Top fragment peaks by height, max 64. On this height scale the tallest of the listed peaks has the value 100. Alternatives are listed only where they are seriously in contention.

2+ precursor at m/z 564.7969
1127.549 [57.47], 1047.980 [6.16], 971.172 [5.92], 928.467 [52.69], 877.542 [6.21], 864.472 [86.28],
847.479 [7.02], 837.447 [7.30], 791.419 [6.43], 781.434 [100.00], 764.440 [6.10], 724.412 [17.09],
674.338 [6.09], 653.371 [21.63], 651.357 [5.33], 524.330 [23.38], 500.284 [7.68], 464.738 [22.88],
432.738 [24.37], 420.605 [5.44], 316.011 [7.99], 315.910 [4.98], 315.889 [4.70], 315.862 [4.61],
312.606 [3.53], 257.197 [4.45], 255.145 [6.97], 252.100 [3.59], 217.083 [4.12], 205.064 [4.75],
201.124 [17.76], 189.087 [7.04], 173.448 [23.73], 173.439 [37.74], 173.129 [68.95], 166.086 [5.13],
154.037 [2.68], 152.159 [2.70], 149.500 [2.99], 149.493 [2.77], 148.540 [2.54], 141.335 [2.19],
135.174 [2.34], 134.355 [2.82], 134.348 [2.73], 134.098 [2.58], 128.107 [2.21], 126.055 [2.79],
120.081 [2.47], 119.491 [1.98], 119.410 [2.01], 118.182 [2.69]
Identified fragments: y2 255.145 | y4 524.330 | y5 653.371 | y6 724.412 | y7 781.434 | y8 928.467 | y8(2+) 464.738 | b2 201.124 | y8-64 864.472 | y8-64(2+) 432.738 | a2 173.129 | M(ox)G internal 205.064
Candidates:
#1 TVM(ox)GAEIRHV (prob. 0.65)
#2 TVM(ox)GAELRHV (prob. 0.35)
The I/L forms fit the peaks equally well.
Precursor neutral mass: 1127.579 Da

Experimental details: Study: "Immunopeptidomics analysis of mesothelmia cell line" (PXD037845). The sample comes from Homo sapiens. Protease digestion: not performed. The experiment used Orbitrap Fusion as its mass spectrometer.